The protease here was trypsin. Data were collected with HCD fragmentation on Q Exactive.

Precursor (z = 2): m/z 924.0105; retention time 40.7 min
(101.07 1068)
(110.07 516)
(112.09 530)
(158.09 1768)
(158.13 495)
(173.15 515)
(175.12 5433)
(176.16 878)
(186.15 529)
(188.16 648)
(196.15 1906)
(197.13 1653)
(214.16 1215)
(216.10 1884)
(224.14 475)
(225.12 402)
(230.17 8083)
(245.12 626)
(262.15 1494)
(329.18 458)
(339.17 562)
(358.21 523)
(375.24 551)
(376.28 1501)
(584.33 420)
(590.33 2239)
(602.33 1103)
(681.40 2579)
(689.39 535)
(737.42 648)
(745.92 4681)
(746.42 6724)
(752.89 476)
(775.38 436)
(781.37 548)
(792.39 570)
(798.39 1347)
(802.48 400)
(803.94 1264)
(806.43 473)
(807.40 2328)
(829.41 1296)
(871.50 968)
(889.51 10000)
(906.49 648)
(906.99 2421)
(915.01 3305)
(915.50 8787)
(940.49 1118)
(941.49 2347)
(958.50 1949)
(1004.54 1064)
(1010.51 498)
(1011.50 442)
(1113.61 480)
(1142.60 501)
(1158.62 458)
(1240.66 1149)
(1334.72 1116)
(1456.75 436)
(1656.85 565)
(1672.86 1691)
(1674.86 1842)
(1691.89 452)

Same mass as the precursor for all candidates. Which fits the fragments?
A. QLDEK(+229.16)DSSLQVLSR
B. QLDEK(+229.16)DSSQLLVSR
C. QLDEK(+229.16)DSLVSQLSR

C, peptide QLDEK(+229.16)DSLVSQLSR.

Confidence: 0.99
Fragment matches:
mz,ion
101.07,a1
112.09,Imm-R-NH3
158.09,y1-NH3
175.12,y1
214.16,a2
216.10,internal-SQ
224.14,b2-H2O
225.12,b2-NH3
230.17,whole tag
245.12,y2-NH3
262.15,y2
329.18,a3
339.17,b3-H2O
358.21,y3-NH3
375.24,y3
584.33,internal-DEK(+229.16)-H2O
590.33,y5
602.33,internal-DEK(+229.16)
681.40,y10 2+
689.39,y6
745.92,y11 2+
746.42,y11 2+ isotope
802.48,y7
871.50,y8-H2O
889.51,y8
915.01,prec-H2O 2+
915.50,prec-NH3 2+
940.49,b6-H2O
958.50,b6
1004.54,y9
1158.62,b8
1240.66,b9-NH3